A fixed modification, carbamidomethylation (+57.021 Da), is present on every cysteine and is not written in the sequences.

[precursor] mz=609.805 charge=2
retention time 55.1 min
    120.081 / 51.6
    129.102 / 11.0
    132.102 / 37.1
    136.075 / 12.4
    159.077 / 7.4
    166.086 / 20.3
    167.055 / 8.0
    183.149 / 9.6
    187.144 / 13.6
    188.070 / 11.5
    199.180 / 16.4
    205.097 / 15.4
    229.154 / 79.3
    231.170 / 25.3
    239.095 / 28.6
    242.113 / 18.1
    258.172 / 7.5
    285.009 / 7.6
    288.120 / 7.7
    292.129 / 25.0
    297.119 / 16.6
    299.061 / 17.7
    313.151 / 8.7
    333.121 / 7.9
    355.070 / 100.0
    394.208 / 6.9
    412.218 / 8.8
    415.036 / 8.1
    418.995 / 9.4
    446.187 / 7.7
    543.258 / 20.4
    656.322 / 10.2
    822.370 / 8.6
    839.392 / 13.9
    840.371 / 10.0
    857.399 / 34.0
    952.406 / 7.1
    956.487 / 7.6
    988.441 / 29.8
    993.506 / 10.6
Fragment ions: 132.102 -> y1 | 159.077 -> b2 | 231.170 -> y2 | 242.113 -> b3-H2O | 288.120 -> internal-TAD | 313.151 -> b4-H2O | 333.121 -> internal-SNM | 412.218 -> internal-PLSN | 446.187 -> b5 | 543.258 -> internal-PLSNM | 656.322 -> b7 | 839.392 -> b9-H2O | 840.371 -> b9-NH3 | 857.399 -> b9 | 988.441 -> b10
Interpretation: ASTADPLSNMVL
Confidence in the match: 99%
Other candidates: none found
Modified residues: none | Formula: C51H87N13O19S | Calculated monoisotopic mass: 1217.5962 Da | Protein: NADH dehydrogenase [ubiquinone] iron-sulfur protein 4, mitochondrial (NDUFS4, O43181) | Species: Homo sapiens | Precursor neutral mass: 1217.595 Da | Order not fixed by the main ion series: A1-S2, T3-D5, P6-L7, S8-N9

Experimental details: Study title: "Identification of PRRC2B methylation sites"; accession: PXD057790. The sample was prepared from Homo sapiens. Sample conditions: strain: HEK 293T; extract: chymotrypsin digest. The protease here was chymotrypsin. The mass spectrometer used was Q Exactive, with HCD as the fragmentation method.